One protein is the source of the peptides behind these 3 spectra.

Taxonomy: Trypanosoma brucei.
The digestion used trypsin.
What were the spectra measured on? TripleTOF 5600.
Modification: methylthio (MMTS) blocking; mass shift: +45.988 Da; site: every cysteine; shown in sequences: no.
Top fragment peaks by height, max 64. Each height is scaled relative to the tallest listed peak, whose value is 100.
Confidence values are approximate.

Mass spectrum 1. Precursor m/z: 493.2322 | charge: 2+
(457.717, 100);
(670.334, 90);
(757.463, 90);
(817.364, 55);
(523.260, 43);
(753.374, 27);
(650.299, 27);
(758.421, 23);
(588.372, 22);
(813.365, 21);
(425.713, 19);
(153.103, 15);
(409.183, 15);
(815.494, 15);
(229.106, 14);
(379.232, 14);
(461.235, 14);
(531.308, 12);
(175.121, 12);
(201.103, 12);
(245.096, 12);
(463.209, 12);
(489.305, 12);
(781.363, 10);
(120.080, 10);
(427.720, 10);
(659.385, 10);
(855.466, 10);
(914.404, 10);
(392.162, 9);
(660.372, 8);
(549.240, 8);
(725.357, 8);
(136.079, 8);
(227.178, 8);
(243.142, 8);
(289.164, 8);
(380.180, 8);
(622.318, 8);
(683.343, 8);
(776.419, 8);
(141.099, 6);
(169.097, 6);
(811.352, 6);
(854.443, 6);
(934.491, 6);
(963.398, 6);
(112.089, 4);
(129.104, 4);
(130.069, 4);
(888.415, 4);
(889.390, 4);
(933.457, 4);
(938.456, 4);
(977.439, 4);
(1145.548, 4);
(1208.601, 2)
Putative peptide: APM(ox)FSFNR - 0.99
Peak identities:
457.717	y7^2+
670.334	y5
817.364	y6
523.260	y4
753.374	y6-64
425.713	y7-64^2+
409.183	y6^2+
461.235	p-64^2+
175.121	y1
245.096	PM(ox) internal
463.209	b4
120.080	immonium F
914.404	y7
392.162	PM(ox)F internal
289.164	y2
141.099	a2
169.097	b2
811.352	b7
112.089	immonium R-17

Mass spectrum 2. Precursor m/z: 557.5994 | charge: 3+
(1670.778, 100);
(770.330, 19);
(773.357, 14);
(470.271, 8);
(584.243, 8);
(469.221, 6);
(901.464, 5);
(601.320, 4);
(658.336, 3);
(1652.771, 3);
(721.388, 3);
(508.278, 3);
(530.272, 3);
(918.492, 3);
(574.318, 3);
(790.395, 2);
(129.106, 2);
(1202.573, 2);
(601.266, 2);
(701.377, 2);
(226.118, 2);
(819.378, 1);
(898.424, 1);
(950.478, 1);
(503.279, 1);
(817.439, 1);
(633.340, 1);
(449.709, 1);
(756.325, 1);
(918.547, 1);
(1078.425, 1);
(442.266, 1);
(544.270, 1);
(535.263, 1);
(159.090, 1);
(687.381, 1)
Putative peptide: RLAEMGDKWDYMR - 0.99
Peak identities:
1670.778	p
770.330	y5
773.357	b7
470.271	b4
584.243	y4
469.221	y3
901.464	b8
601.320	b5
658.336	b6
1202.573	b10
601.266	y9^2+
898.424	y6
449.709	y6^2+
756.325	b7-17
544.270	b9^2+
535.263	b9-18^2+
159.090	immonium W

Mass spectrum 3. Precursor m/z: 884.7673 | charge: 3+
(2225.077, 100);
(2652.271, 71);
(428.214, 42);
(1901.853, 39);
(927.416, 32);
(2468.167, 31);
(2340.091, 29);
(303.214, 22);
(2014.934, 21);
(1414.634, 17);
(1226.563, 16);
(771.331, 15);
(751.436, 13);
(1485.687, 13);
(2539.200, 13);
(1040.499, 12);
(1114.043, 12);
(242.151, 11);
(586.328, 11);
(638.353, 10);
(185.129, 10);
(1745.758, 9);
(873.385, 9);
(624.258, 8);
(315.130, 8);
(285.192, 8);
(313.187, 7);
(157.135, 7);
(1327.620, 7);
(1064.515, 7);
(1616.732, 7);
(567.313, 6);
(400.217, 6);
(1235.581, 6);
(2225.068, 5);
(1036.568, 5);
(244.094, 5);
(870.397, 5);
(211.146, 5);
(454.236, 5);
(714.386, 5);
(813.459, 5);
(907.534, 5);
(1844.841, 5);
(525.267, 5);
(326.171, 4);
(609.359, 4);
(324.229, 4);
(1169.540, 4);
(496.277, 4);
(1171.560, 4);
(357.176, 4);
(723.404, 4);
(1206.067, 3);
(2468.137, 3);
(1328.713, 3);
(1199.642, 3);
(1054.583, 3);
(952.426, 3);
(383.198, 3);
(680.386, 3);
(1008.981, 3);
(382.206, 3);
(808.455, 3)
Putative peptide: LAGADPILGVEMASTGEIGVFGCDKR - 0.99
Peak identities:
2225.077	y21
2652.271	p
428.214	b5
1901.853	y18
927.416	y8
2468.167	y24
2340.091	y22
303.214	y2
2014.934	y19
1414.634	y13
1226.563	y11
771.331	y6
751.436	b8
1485.687	y14
2539.200	y25
1040.499	y9
242.151	b3
638.353	b7
185.129	b2
1745.758	y16
873.385	y16^2+
624.258	y5
315.130	AGAD internal
285.192	a4
313.187	b4
157.135	a2
1327.620	y12
1064.515	y20^2+
1616.732	y15
400.217	a5
1036.568	b11
244.094	GAD internal
870.397	y7
211.146	PI internal
907.534	b10
1844.841	y17
525.267	b6
326.171	DPI internal
609.359	PILGVE internal
324.229	PIL internal
1169.540	y10
357.176	GEIG internal
1206.067	y23^2+
808.455	b9

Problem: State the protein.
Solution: Carbamoyl phosphate synthase arginine-specific large chain (Tb05.6E7.720, Q57U86).